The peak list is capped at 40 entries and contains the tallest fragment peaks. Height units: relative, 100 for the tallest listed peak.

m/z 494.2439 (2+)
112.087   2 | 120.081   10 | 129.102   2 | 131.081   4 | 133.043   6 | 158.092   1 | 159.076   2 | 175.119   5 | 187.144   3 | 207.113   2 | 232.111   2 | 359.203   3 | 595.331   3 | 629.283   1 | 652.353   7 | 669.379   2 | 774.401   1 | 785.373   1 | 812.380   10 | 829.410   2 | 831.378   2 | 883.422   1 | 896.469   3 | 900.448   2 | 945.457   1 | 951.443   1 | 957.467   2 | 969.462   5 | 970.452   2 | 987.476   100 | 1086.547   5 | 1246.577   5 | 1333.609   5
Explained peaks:
mz,ion
987.476,p
812.380,y7-NH3
652.353,y6-NH3
133.043,Imm-C(cam)
175.119,y1
131.081,a2
359.203,y3
595.331,y5-NH3
159.076,b2
669.379,y6
829.410,y7
112.087,Imm-R-NH3
900.448,y8
883.422,y8-NH3
158.092,y1-NH3
629.283,b6
Sequence: SAC[Carbamidomethyl]GPRPSR
Est. probability: 0.99
Matched intensity: 75%; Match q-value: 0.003; Source protein: Keratin, type II cuticular Hb3 (KRT83, P78385); Protein's organism: Homo sapiens; Observed mass: 986.473 Da; Peptide ends: one end was not made by the enzyme

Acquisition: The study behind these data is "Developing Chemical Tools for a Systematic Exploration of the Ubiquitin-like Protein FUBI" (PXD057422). Derived from Homo sapiens. The sample: strain: HEK293T; material: cell lysate pulldown; extract: neutravidin affinity pulldown. Digestion protease: trypsin. The mass spectrometer was Orbitrap Exploris 480. The software merged each recognised isotope cluster into one peak at charge 1.